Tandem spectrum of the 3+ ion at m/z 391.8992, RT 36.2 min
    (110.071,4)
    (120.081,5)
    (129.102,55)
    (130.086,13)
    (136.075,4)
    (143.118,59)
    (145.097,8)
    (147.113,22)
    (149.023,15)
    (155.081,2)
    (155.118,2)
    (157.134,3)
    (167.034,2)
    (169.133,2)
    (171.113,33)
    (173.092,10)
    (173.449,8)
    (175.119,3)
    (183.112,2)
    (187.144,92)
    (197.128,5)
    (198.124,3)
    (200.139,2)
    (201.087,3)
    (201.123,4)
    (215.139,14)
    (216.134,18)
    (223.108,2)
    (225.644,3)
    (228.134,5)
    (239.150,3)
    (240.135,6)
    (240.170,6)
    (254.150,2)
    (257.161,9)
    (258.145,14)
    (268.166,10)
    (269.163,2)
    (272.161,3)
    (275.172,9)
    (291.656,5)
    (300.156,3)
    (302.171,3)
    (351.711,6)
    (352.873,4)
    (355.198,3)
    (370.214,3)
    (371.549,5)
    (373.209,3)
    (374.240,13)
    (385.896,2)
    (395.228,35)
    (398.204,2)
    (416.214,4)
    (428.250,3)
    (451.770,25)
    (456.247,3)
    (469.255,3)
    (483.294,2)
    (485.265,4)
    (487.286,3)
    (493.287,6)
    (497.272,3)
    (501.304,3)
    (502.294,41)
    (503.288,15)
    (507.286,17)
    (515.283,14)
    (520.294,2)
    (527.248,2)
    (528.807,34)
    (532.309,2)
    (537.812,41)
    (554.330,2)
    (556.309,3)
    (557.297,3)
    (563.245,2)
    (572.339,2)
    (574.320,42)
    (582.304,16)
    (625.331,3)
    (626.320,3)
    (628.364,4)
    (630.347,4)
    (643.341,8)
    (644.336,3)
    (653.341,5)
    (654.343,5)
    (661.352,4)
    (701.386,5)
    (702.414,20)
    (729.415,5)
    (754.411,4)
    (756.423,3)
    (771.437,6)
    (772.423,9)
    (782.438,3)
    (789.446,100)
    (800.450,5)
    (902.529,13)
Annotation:
789.446	y7
187.144	int(TI-28)
143.118	a2
129.102	y1-18
574.320	y5
502.294	y9(2+)
537.812	y10(2+)
395.228	y7(2+)
528.807	y10-18(2+)
171.113	b2
451.770	y8(2+)
147.113	y1
702.414	y6
216.134	int(SK)
503.288	y4
215.139	int(TI)
258.145	y2-17
130.086	y1-17
902.529	y8
374.240	y3
173.092	int(AT)
275.172	y2
257.161	y2-18
772.423	y7-17
145.097	int(AT-28)
351.711	y6(2+)
771.437	y7-18
493.287	y9-18(2+)
228.134	int(VQ)
197.128	int(TI-18)
800.450	b8
201.123	int(IS)
416.214	int(SKAE)
300.156	int(AEV)
782.438	b8-18
198.124	int(SK-18)
201.087	int(AE)
428.250	int(KAEV)
272.161	b3
373.209	int(ATIS)
302.171	int(TIS)
556.309	y5-18
557.297	y5-17
385.896	precursor-18(3+)
155.081	int(AT-18)
183.112	int(IS-18)
200.139	int(KA)
254.150	b3-18
Top candidate: VATISKAEVQK (near certain, 99%)
PTMs: none
Molecular formula: C51H92N14O17
Calculated monoisotopic mass: 1172.6765 Da
Precursor mass error: -0.6 ppm
Intensity explained: 78%
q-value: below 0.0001
From protein: Large ribosomal subunit protein uL11 (rplK, C0DBQ9)
Position in protein: 97-107
Species: [Clostridium] asparagiforme
Neutral mass: 1172.676 Da
Order not shown by the fragments: none

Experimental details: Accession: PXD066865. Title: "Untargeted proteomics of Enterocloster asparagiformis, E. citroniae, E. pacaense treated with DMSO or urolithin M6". Sample details: material: cell lysate; treatment: vehicle (DMSO); time: 4 h. The digestion used trypsin. The instrument used was Orbitrap Fusion.